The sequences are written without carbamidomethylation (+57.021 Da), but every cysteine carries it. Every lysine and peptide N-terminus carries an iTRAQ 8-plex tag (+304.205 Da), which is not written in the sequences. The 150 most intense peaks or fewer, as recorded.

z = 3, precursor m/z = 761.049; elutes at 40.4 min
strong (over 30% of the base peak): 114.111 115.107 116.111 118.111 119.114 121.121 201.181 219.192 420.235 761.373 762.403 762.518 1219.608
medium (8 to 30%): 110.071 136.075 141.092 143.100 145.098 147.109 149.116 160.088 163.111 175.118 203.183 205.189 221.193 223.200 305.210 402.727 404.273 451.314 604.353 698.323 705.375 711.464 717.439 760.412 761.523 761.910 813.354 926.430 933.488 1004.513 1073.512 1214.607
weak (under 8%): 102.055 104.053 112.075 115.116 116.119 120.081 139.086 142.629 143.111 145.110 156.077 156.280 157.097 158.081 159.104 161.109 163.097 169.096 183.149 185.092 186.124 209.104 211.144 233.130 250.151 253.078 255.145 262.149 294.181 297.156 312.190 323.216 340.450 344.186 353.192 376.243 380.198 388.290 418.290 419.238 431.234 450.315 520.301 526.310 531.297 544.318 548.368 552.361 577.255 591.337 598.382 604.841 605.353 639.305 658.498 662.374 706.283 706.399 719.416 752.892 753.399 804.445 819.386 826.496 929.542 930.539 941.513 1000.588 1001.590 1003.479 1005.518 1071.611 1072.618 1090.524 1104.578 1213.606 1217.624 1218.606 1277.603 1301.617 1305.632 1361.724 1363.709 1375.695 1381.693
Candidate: GGTANVEAPLTM[Oxidation]IEGEESR - highly likely
Modifications: oxidation on M12
Chemical formula: C87[13C]7H157N26[15N]O36S
Explained intensity: 31%
Backbone bonds with an ion: 10 of 18
Protein: VWFA domain-containing protein (C7M84_015310, A0A423SR26)
Taxon: Penaeus vannamei
Neutral mass: 2280.125 Da
Specificity: one end was not made by the enzyme
Interpreted peaks: imm E 102.055 | imm M 104.053 | reporter ion 114.111 | reporter ion 115.107 | reporter ion 115.116 | reporter ion 116.111 | reporter ion 116.119 | reporter ion 118.111 | reporter ion 119.114 | reporter ion 121.121 | y1 175.118 | y2 262.149 | whole tag 305.210 | b3 520.301 | y5 577.255 | b4 591.337 | y11^2 639.305 | b5 705.375 | b6 804.445 | y7 819.386 | b7 933.488 | b8 1004.513 | b8 iso1 1005.518 | y11-CH4SO 1213.606 | y11 1277.603

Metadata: The sample material stems from Penaeus vannamei. Sample conditions: material: hepatopancreas; treatment: white spot syndrome virus infection; time: 12 h post infection. Proteolysis: trypsin. MS/MS acquired on Q Exactive HF.